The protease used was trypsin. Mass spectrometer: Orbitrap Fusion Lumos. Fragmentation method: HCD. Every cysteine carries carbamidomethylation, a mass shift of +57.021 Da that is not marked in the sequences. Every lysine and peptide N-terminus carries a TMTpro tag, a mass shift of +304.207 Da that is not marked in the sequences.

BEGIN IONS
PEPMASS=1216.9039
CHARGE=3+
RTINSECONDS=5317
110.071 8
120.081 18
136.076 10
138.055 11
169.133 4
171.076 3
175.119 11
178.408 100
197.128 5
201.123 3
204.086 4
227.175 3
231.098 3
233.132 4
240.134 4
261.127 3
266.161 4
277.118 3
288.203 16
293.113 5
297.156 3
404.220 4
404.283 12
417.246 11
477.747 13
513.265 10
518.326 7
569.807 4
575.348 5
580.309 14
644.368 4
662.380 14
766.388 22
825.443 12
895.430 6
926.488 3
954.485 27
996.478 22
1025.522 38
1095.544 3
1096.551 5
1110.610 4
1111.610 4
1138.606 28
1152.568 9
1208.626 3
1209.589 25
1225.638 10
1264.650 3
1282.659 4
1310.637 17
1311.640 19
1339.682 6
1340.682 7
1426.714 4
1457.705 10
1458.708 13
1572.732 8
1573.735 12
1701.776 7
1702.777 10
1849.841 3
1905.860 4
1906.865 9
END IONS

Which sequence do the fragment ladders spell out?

The precursor ion (m/z 1216.9039, charge 3+) has a neutral mass of 3647.690 Da.

y series from the C-terminal end, starting value H2O + H+ (19.018):
y1 175.119: +156.101 = R
y2 288.203: +113.084 = L/I
y3 417.246: +129.043 = E
y4 580.309: +163.063 = Y
y5 766.388: +186.079 = W
y6 895.430: +129.042 = E
y7 996.478: +101.048 = T
y8 1095.544: +99.066 = V
y9 1152.568: +57.024 = G
y10 1209.589: +57.021 = G
y11 1310.637: +101.048 = T
y12 1457.705: +147.068 = F
y13 1572.732: +115.027 = D
y14 1701.776: +129.044 = E
y16 1905.860: +204.084 = a gap that may be F + G (this step gives no order)
The last y ion falls 1742.84 short of MH+, which corresponds to a gap, not read here

b-ion series, N-terminus onward, starting at 1.007 (a proton):
b1 404.283: +403.276 = V with the terminal +304.21
b2 518.326: +114.043 = N
b3 575.348: +57.022 = G
b4 662.380: +87.032 = S
b5 825.443: +163.063 = Y
b6 954.485: +129.042 = E
b7 1025.522: +71.037 = A
b8 1138.606: +113.084 = L/I
b9 1225.638: +87.032 = S
b10 1282.659: +57.021 = G
b11 1339.682: +57.023 = G
b12 1426.714: +87.032 = S

Between the cleavages of b 1426.714 and y 1905.860, by the precursor mass: 317.13 = a gap that may be M + W (this step gives no order)

So far the sequence reads VNGSYEALSGGS[317.13 Da][204.084 Da]EDFTGGVTEWYELR, with masses in place of the unread parts. Each L may be isoleucine.

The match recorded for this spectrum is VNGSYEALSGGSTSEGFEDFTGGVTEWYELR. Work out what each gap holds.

317.13 = TSE (calculated 317.122)
204.084 = GF (calculated 204.090)
Whole peptide: calculated 3647.686 Da, measured 3647.690.

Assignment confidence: 99%
Peak assignments:
120.081	immonium F
136.076	immonium Y
175.119	y1
201.123	internal LS
231.098	internal TE
277.118	internal FE
288.203	y2
293.113	internal YE
404.283	b1
417.246	y3
518.326	b2
575.348	b3
580.309	y4
644.368	b4-H2O
662.380	b4
766.388	y5
825.443	b5
895.430	y6
926.488	a6
954.485	b6
996.478	y7
1025.522	b7
1095.544	y8
1110.610	a8
1111.610	a8 M+1
1138.606	b8
1152.568	y9
1209.589	y10
1225.638	b9
1264.650	b10-H2O
1282.659	b10
1310.637	y11
1311.640	y11 M+1
1339.682	b11
1340.682	b11 M+1
1426.714	b12
1457.705	y12
1458.708	y12 M+1
1572.732	y13
1573.735	y13 M+1
1701.776	y14
1702.777	y14 M+1
1905.860	y16